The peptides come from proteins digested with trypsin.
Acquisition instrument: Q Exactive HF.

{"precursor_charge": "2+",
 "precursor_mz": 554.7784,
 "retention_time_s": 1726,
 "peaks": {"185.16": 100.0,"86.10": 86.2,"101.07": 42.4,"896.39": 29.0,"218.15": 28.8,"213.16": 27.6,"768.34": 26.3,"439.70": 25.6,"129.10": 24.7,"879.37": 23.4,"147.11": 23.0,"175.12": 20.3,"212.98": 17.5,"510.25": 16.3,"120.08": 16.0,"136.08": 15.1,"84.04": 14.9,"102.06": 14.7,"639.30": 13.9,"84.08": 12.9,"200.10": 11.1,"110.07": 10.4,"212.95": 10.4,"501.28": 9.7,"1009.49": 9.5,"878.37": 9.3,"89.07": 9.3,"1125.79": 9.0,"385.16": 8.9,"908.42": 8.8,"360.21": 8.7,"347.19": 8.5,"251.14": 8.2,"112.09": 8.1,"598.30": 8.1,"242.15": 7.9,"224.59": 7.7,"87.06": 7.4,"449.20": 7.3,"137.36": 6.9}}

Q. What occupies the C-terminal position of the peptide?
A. Lysine, K.

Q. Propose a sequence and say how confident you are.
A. VLQEEYEAK - 0.99

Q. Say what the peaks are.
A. 84.04 is imm(E-H2O) | 84.08 is imm(K-NH3) | 86.10 is imm(L/I) | 101.07 is imm(Q) | 102.06 is imm(E) | 129.10 is y1-H2O | 136.08 is imm(Y) | 147.11 is y1 | 185.16 is a2 | 213.16 is b2 | 218.15 is y2 | 242.15 is internal-LQ | 347.19 is y3 | 439.70 is y7-H2O++ | 510.25 is y4 | 639.30 is y5 | 768.34 is y6 | 879.37 is y7-NH3 | 896.39 is y7 | 1009.49 is y8

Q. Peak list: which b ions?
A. b2.

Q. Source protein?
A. Golgin A4 (GOLGA4, A0A3Q1N365), residues 988 to 996.